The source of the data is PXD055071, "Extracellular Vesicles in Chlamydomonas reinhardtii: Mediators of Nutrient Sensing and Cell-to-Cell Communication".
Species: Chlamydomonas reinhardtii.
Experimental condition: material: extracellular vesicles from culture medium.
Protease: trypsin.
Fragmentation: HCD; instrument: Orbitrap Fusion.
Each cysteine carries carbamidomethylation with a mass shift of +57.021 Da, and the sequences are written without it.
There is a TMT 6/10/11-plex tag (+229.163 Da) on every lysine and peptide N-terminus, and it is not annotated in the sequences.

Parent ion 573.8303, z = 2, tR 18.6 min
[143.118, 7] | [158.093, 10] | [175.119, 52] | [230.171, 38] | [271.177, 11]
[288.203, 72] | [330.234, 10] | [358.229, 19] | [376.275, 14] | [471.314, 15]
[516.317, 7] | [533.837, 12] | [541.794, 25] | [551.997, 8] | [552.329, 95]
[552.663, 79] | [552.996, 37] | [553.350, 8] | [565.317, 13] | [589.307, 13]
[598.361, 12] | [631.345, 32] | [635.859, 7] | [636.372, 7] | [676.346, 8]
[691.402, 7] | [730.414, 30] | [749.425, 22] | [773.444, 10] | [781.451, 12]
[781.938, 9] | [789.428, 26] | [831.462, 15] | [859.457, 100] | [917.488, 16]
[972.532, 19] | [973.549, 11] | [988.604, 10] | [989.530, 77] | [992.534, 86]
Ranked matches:
#1 QLCVELR 99%
Formula: C46[13C]4H88N13[15N]O14S
Calculated monoisotopic mass: 1145.6430 Da
Mass error: +2.7 ppm
Intensity explained: 45%
Cleavages seen: 6 of 6
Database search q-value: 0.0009
Measured neutral mass: 1145.646 Da
What each peak is: {"y(1)": 175.119, "y(2)": 288.203, "y(4)": 516.317, "y(5)": 676.346, "y(6)": 789.428, "b(1)": 358.229, "b(2)": 471.314, "b(3)": 631.345, "b(4)": 730.414, "b(5)": 859.457, "b(6)": 972.532, "y(1)-NH3": 158.093, "y(2)-NH3": 271.177, "a(1)": 330.234, "a(5)": 831.462, "precursor-NH3^2+": 565.317, "tag ion": 230.171}